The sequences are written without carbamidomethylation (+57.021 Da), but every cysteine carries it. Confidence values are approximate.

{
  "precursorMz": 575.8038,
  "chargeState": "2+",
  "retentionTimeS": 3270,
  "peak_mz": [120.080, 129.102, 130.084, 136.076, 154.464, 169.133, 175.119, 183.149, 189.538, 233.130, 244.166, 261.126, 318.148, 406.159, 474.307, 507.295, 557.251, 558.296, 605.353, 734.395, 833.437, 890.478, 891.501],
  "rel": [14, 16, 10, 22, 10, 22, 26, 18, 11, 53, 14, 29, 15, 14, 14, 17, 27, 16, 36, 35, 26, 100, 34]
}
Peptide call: M[Oxidation]LGVEMISVR
Assignment confidence: 99%
Modified residues: oxidation on M1
Precursor mass error: +3.9 ppm
Share of listed intensity explained: 53%
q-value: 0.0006
Observed mass: 1149.593 Da
Order taken from the database: M1-L2, I7-V9
Matched peaks:
890.48 → y8+
233.13 → a2+
605.35 → y5+
734.40 → y6+
261.13 → b2+
175.12 → y1+
318.15 → b3+
474.31 → y4+

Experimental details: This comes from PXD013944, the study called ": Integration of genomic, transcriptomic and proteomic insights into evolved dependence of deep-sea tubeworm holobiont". Sample conditions: organism: Paraescarpia echinospica with endosymbiont; material: trophosome; setting: deep-sea cold seep. The peptides result from digestion with trypsin. Mass spectrometer used: LTQ Orbitrap.